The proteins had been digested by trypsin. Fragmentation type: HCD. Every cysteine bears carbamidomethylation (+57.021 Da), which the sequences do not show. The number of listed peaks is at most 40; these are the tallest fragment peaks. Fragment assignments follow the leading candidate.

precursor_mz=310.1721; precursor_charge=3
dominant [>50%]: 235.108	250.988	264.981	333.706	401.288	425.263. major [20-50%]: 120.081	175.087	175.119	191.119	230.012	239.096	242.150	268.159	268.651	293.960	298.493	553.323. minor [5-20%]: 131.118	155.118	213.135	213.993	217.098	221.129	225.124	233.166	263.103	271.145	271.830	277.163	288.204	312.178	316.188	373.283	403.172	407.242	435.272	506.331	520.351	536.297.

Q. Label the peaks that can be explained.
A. 175.119 = y1; 312.178 = y2; 425.263 = y3; 213.135 = y3 2+; 553.323 = y4; 277.163 = y4 2+; 333.706 = y5 2+; 407.242 = y6 2+; 271.830 = y6 3+; 263.103 = b2; 536.297 = y4-NH3; 268.651 = y4-NH3 2+; 235.108 = a2; 242.150 = internal LQ; 120.081 = imm F

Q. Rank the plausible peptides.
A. DFLQLHR [99%]